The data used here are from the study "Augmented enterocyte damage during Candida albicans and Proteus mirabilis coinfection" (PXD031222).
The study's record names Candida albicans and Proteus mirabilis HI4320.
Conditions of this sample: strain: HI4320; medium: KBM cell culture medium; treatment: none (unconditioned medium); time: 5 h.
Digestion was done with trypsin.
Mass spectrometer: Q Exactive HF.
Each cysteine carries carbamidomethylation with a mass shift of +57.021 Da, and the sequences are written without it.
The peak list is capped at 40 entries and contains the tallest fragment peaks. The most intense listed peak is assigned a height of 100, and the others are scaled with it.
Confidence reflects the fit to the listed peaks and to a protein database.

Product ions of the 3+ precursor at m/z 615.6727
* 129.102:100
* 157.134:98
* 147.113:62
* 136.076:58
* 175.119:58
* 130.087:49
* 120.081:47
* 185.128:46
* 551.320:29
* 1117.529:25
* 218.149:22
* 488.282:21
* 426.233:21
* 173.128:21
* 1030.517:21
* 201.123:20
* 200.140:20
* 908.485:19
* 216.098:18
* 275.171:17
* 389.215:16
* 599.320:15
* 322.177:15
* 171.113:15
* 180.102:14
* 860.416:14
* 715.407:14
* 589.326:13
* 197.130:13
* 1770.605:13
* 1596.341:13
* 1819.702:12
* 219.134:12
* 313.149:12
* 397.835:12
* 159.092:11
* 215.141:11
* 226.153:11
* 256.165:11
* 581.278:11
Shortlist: {"KPTNLFVHGYVTVNGAK": "confident, 99%"}
Molecular formula: C85H133N23O23; Explained intensity: 49%; Bonds covered: 9 of 16; Observed mass: 1843.996 Da
Ion assignments:
- 129.102: y1-18
- 147.113: y1
- 136.076: immonium Y
- 130.087: y1-17
- 120.081: immonium F
- 218.149: y2
- 488.282: y5
- 426.233: y8^2+
- 201.123: y2-17
- 200.140: y2-18
- 908.485: y9
- 275.171: y3
- 389.215: y4
- 589.326: y6
- 313.149: int PTN
- 226.153: b2